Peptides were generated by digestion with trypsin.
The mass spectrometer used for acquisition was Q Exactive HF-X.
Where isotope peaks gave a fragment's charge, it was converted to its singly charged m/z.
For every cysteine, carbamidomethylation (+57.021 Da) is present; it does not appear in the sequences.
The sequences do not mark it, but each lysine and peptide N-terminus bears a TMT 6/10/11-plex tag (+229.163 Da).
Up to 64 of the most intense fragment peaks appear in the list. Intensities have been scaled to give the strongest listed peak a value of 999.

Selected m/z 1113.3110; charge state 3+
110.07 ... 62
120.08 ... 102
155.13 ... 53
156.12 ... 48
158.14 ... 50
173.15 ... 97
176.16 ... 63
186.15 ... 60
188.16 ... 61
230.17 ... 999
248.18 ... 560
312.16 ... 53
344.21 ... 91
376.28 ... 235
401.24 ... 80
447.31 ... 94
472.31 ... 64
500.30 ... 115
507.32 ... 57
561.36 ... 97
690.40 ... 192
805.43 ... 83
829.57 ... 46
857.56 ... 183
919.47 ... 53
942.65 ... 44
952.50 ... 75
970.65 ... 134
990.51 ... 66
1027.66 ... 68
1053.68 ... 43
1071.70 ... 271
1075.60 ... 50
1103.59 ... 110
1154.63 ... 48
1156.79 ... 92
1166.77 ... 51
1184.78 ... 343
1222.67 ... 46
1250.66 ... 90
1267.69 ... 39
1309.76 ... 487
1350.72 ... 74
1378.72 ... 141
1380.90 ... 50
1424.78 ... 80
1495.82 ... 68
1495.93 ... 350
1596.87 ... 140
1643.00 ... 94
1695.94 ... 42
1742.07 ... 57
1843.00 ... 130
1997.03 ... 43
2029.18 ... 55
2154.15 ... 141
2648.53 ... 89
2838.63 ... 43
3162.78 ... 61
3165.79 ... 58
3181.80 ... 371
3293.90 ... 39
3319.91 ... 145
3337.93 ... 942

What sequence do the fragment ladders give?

Given a precursor m/z of 1113.3110 and a charge of 3+, the neutral mass equals 3336.911 Da.

y ions read from the C-terminal end; the starting point is water plus a proton (19.018):
y1 376.28: +357.26 = K(+229.16)
y2 447.31: +71.03 = A
y3 561.36: +114.05 = N
y4 690.40: +129.04 = E
y5 805.43: +115.03 = D
y6 952.50: +147.07 = F
y7 1309.76: +357.26 = K(+229.16)
y8 1424.78: +115.02 = D
y9 1495.82: +71.04 = A
y10 1596.87: +101.05 = T
y11 1695.94: +99.07 = V
y12 1843.00: +147.06 = F
y ion 2154.15: +311.15 = a stretch of undetermined residues
y ion 2838.63: +684.48 = a stretch of undetermined residues
From the last y ion up to MH+: 499.29 = possibly N + R, after taking off the terminal +229.16

Reading from the N-terminal end, the b series starts at a proton (1.007):
b1 344.21: +343.20 = N with the terminal +229.16
b2 401.24: +57.03 = G
b3 500.30: +99.06 = V
b4 857.56: +357.26 = K(+229.16)
b5 970.65: +113.09 = L/I
b6 1071.70: +101.05 = T
b7 1184.78: +113.08 = L/I
b9 1380.90: +196.12 = possibly P + V
b10 1495.93: +115.03 = D
b11 1643.00: +147.07 = F
b12 1742.07: +99.07 = V
b ion 2029.18: +287.11 = possibly T + W
b ion 2648.53: +619.35 = a stretch of undetermined residues

Putting the steps together: NGVKLTL[196.12 Da]DFVTADKFDENAK. This is not a full sequence. L = Leu or Ile.

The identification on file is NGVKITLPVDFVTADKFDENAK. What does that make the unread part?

PV accounts for the 196.12 gap (calc. 196.121).
Total: 3336.910 Da calculated, 3336.911 Da from the precursor.

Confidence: 99%
Fragment annotation:
376.28 y1
447.31 y2
561.36 y3
690.40 y4
805.43 y5
952.50 y6
1309.76 y7
1424.78 y8
1495.82 y9
1596.87 y10
1695.94 y11
1843.00 y12
2154.15 y15
2838.63 y19
344.21 b1
401.24 b2
500.30 b3
857.56 b4
970.65 b5
1071.70 b6
1184.78 b7
1380.90 b9
1495.93 b10
1643.00 b11
1742.07 b12
2029.18 b15
2648.53 b18
1053.68 b6-H2O
1166.77 b7-H2O
472.31 a3
829.57 a4
942.65 a5
1156.79 a7
3337.93 prec
312.16 internal PVD
120.08 immonium F
230.17 whole tag